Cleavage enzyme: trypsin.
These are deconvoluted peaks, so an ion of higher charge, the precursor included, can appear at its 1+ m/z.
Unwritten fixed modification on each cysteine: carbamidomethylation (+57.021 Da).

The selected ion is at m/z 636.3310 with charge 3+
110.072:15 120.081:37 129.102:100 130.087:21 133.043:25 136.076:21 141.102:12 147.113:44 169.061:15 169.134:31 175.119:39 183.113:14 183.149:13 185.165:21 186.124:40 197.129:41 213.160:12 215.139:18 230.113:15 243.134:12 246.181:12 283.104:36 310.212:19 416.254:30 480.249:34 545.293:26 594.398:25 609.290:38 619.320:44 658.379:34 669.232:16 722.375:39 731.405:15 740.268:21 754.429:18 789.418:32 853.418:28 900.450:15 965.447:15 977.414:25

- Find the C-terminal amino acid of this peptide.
  K (lysine).

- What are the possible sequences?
  VGKPVICATQMLESM[Oxidation]VK - confident, 99%

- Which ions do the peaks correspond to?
  m/z 147.113: y1
m/z 246.181: y2
m/z 480.249: y4
m/z 609.290: y5
m/z 722.375: y6
m/z 853.418: y7
m/z 594.398: b6
m/z 754.429: b7
m/z 130.087: y1-NH3
m/z 416.254: y4-CH4SO
m/z 545.293: y5-CH4SO
m/z 658.379: y6-CH4SO
m/z 789.418: y7-CH4SO
m/z 183.113: b4-NH3 2+
m/z 129.102: a2
m/z 310.212: int. PVI
m/z 133.043: C(cam) immonium